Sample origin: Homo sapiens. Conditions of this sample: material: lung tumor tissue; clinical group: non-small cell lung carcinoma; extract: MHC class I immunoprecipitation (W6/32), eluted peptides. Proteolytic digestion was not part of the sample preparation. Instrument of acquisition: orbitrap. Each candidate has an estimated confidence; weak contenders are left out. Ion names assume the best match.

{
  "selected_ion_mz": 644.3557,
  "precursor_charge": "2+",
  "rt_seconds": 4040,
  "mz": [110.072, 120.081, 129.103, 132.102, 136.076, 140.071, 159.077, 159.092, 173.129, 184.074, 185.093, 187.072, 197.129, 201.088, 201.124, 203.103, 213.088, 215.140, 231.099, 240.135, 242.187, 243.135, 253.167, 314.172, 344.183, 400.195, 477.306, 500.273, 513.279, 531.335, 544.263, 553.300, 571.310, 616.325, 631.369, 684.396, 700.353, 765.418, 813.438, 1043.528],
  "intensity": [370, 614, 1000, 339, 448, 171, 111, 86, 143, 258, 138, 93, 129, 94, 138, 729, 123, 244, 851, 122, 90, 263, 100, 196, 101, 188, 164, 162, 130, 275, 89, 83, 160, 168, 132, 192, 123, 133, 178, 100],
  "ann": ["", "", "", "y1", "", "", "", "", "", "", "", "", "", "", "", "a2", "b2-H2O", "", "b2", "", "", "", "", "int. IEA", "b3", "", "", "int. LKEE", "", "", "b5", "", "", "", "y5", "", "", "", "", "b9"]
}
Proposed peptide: TEIEALKEELL (0.99)
Modifications: none | Chemical formula: C57H98N12O21 | Source protein: Keratin, type I cytoskeletal 18 (KRT18, P05783) | Taxon: Homo sapiens | Order taken from the database: T1-E2, E4-A5, K7-E9